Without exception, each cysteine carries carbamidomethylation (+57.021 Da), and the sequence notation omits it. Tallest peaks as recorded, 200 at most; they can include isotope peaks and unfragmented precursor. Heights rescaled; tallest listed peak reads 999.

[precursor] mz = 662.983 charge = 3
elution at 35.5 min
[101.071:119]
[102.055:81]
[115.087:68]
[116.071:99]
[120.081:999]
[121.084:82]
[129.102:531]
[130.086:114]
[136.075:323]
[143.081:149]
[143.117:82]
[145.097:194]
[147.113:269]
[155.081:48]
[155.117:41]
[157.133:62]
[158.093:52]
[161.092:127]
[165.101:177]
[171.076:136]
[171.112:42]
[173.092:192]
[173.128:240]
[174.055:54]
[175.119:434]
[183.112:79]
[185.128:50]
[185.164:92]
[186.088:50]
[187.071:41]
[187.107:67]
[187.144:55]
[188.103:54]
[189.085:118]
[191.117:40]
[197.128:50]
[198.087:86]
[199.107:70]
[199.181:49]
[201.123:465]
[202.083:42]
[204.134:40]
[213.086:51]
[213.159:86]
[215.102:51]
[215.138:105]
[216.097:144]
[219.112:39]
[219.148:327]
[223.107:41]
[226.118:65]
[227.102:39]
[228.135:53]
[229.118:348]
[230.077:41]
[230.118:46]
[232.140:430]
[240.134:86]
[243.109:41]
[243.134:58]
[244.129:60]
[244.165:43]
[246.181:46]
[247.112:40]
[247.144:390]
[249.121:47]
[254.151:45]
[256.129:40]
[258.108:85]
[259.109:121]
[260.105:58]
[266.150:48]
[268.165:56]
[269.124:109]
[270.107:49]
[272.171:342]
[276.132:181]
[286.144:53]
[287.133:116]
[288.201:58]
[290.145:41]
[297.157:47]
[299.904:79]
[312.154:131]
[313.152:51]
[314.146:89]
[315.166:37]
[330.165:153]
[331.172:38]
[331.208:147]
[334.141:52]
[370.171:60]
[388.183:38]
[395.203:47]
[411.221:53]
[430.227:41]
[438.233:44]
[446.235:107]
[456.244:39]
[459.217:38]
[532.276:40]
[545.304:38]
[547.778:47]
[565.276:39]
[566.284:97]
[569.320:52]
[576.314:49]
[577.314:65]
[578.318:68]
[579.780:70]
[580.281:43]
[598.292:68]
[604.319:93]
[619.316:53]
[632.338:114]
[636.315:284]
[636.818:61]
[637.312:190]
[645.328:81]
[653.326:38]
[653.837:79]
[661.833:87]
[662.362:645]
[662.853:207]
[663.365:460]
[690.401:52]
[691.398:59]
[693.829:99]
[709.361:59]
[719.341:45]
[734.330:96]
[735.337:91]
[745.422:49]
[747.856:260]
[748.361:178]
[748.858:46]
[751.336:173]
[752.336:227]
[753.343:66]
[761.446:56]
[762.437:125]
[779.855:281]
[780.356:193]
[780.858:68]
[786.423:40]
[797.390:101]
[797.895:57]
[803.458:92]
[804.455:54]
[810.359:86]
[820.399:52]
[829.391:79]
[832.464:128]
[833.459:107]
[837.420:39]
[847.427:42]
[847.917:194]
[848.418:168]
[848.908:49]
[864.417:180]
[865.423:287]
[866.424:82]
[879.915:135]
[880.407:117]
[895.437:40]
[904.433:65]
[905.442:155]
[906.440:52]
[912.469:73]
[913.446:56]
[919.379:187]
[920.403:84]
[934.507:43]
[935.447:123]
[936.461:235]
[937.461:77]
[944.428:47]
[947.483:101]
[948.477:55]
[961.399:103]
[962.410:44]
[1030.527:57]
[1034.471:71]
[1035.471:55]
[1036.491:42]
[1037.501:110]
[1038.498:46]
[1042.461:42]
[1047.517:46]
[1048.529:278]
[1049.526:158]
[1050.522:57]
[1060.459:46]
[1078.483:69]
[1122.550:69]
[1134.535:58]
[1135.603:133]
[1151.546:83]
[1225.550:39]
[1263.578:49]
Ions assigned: a2 at 201.123, y1 at 175.119, y2 at 232.140, b2 at 229.118, y11(2+) at 636.315, y14(2+) at 779.855, y14(2+) 13C at 780.356, b3 at 330.165, y16(2+) at 879.915, b3-H2O at 312.154, y12(2+) at 693.829, imm. E at 102.055, b8 at 829.391, y10(2+) at 579.780, y6 at 598.292, y14(2+) 13C2 at 780.858, y11(2+) 13C at 636.818, b4-H2O at 411.221, y1-NH3 at 158.093, internal GPD at 270.107, y17(2+) at 944.428, y10(2+) 13C at 580.281, b3 13C at 331.172
Top candidate: VETVGDDISWMRPGPDGR
Est. probability: 0.99
Modifications: none
Elemental formula: C84H131N25O29S
Matched intensity: 17%
Bonds covered: 10 of 17
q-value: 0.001

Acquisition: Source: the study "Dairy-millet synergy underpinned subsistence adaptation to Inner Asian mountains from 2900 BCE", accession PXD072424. Sample details: organism: Homo sapiens; material: dental calculus; extract: EDTA demineralization, FASP tryptic digest. Peptides were produced with trypsin as the protease. MS/MS acquired on Q Exactive HF.